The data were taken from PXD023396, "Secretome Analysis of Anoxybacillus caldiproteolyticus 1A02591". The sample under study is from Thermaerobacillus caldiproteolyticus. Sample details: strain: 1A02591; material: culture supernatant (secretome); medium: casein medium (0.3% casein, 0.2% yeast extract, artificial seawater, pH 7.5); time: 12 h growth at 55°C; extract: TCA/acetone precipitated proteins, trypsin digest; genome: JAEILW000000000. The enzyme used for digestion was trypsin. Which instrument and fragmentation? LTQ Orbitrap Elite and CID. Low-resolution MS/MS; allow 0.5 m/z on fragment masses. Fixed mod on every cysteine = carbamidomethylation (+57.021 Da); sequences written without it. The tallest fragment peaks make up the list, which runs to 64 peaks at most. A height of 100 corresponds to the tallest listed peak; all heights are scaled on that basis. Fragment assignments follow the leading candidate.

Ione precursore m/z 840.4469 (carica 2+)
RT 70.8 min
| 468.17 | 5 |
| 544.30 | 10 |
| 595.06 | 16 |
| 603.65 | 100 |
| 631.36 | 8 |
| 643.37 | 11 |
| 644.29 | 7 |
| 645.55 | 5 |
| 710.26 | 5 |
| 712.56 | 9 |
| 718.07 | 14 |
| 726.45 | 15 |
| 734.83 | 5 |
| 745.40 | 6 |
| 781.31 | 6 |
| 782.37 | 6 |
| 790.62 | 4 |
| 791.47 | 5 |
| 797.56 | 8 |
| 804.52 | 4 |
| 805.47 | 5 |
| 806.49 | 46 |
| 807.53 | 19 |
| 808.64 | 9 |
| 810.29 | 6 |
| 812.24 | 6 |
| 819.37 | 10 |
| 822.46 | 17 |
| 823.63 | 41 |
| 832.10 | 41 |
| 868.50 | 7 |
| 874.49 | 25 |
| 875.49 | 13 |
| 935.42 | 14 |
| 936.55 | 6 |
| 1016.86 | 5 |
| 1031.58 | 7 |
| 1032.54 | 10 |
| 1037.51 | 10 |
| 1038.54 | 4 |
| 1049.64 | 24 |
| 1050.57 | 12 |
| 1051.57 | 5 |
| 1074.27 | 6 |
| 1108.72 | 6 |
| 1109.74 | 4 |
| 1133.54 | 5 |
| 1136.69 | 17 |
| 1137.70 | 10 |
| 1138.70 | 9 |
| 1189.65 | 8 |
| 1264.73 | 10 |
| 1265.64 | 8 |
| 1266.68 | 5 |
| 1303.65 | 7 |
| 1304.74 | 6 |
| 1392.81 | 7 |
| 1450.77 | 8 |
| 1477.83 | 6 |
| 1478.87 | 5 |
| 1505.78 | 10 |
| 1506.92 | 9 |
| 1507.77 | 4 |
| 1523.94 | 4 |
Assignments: 544.30 y4, 643.37 y5 +V, 806.49 y6 +Y, 935.42 y7 +E, 468.17 y7++, 1049.64 y8 +N, 603.65 y9++ +R, 631.36 b5, 745.40 b6 +N, 874.49 b7 +E, 1037.51 b8 +Y, 1136.69 b9 +V, 1264.73 b10 +Q, 1392.81 b11 +Q, 1505.78 b12 +L, 1031.58 y8-H2O, 1032.54 y8-NH3, 1303.65 y10-NH3, 1450.77 y11-NH3, 1477.83 a12, 807.53 y6 M+1, 875.49 b7 M+1, 936.55 y7 M+1, 1038.54 b8 M+1, 1050.57 y8 M+1, 1137.70 b9 M+1, 1265.64 b10 M+1, 1304.74 y10-NH3 M+1, 1506.92 b12 M+1
Call: VLFDRNEYVQQLR
Confidence in the match: 99%
Also possible: none
Mods: none
Elemental formula: C75H118N22O22
Calculated mass: 1678.8791 Da
Error: +0.1 ppm
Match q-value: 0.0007
Protein: Nucleotidyltransferase-like domain-containing protein (HNR31_003364, A0A7W0BZ98)
Organism: Thermaerobacillus caldiproteolyticus
Neutral mass: 1678.879 Da